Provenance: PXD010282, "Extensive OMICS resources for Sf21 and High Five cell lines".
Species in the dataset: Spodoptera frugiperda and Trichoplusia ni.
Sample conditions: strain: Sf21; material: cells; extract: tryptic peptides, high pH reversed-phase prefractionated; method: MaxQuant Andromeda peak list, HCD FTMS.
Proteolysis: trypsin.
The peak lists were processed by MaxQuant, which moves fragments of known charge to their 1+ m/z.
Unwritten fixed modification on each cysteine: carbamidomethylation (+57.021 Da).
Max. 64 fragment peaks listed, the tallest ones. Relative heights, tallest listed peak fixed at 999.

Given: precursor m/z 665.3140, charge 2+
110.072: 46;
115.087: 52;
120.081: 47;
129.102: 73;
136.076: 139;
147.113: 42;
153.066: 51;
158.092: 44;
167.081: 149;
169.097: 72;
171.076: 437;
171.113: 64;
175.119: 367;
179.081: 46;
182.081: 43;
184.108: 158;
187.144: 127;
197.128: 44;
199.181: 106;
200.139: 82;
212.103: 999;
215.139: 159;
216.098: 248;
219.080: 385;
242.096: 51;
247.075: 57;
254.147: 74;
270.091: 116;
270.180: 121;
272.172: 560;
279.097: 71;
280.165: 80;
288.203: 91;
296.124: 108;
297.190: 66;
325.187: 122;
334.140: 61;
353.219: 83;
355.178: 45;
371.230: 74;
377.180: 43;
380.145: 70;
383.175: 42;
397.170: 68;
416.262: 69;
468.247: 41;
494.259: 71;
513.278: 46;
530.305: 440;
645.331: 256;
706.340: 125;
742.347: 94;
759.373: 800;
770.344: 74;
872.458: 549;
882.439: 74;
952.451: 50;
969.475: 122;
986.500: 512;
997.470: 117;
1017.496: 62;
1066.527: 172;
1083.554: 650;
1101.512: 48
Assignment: DMPNINDNQIR [0.99]
PTMs: none
Formula: C53H88N18O20S
Bond coverage: 9 of 10
Measured neutral mass: 1328.613 Da
Interpreted peaks: 158.092 = y1-NH3, 175.119 = y1, 184.108 = internal PN-CO, 212.103 = internal PN, 219.080 = a2, 247.075 = b2, 288.203 = y2, 325.187 = internal PNI, 416.262 = y3, 513.278 = y4-NH3, 530.305 = y4, 645.331 = y5, 742.347 = y6-NH3, 759.373 = y6, 872.458 = y7, 969.475 = y8-NH3, 986.500 = y8, 1066.527 = y9-NH3, 1083.554 = y9